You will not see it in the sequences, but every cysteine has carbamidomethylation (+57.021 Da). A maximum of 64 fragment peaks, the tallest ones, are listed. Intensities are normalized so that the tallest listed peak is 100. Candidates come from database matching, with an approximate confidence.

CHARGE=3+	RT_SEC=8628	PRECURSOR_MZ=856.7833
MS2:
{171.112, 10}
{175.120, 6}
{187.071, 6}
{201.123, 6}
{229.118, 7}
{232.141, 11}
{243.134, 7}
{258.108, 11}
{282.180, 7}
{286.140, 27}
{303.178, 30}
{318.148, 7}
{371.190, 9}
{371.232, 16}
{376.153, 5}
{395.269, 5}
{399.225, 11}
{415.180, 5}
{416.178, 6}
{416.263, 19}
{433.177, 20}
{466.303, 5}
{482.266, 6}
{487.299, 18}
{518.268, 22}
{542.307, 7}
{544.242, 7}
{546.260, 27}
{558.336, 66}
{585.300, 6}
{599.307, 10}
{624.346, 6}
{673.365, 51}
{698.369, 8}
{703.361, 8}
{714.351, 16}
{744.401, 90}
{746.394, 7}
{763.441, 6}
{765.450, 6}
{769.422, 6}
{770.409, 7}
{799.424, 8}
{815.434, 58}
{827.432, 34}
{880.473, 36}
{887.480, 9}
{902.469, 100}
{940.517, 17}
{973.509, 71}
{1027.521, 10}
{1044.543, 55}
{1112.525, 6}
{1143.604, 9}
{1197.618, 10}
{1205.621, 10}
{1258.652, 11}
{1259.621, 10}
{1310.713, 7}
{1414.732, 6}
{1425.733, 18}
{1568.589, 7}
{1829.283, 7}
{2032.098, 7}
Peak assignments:
m/z 171.112: b2
m/z 175.120: y1
m/z 187.071: internal-GE
m/z 201.123: internal-ID-CO
m/z 229.118: internal-ID
m/z 232.141: y2
m/z 243.134: internal-EI
m/z 258.108: internal-AGE
m/z 282.180: internal-PAI
m/z 286.140: b3
m/z 303.178: y3
m/z 371.190: internal-IAGE
m/z 371.232: a4
m/z 376.153: internal-DIM[+15.9949]
m/z 395.269: internal-PAII
m/z 399.225: b4
m/z 415.180: internal-GEID
m/z 416.263: y4
m/z 466.303: internal-PAIIA
m/z 487.299: y5
m/z 518.268: a5
m/z 546.260: b5
m/z 558.336: y6
m/z 673.365: y7
m/z 714.351: b7
m/z 744.401: y8
m/z 815.434: y9
m/z 827.432: b8
m/z 902.469: y10
m/z 940.517: b9
m/z 973.509: y11
m/z 1027.521: y12-NH3
m/z 1044.543: y12
m/z 1143.604: y13
m/z 1197.618: b12
m/z 1258.652: y14
m/z 1310.713: b13
m/z 1425.733: b14
Suggested sequence: GIDIM[+15.9949]PAIIAGEIDVAASAADAAIAGR
Est. probability: 99%
Modifications: oxidation on M5
Theoretical neutral mass: 2567.3265 Da
Mass error: +0.6 ppm
Share of listed intensity explained: 80%
Bonds covered: 22 of 26
Neutral mass: 2567.328 Da
Residues the ladder does not order: G1-I2, P6-A7, A10-E12

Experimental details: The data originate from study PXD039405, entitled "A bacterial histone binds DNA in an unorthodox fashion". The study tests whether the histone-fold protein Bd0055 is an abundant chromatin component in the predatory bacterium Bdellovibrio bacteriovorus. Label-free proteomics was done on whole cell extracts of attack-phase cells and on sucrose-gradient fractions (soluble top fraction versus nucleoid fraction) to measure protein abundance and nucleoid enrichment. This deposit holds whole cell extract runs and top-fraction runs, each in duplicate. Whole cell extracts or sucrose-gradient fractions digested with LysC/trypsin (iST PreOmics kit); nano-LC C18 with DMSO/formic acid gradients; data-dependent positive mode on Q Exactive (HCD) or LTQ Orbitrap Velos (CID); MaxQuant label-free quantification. Sample conditions: organism: Bdellovibrio bacteriovorus; material: cells; extract: whole cell extract; method: Q Exactive, HCD, 120 min gradient. The digesting enzyme was trypsin. Fragmented by HCD.